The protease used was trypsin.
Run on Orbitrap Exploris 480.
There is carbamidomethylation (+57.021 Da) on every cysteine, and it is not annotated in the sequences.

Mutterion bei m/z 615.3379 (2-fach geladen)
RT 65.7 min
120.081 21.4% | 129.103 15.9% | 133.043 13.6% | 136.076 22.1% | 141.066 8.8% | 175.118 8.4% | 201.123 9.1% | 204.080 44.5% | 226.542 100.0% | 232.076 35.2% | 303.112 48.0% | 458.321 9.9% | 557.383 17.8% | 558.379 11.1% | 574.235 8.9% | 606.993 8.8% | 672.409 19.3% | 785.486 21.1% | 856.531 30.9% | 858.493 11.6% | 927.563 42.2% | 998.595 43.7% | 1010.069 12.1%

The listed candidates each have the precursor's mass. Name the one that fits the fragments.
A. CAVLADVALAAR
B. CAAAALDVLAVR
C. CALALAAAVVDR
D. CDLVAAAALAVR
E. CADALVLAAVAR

Option B, CAAAALDVLAVR. How many b and y ions does each candidate match? 3 for A, 9 for B, 3 for C, 1 for D and 3 for E.

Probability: 99%
Matched peaks: b3 = 303.112; a2 = 204.080; y10 = 998.595; y9 = 927.563; b2 = 232.076; y8 = 856.531; y7 = 785.486; y6 = 672.409; y5 = 557.383; a1 = 133.043; y1 = 175.118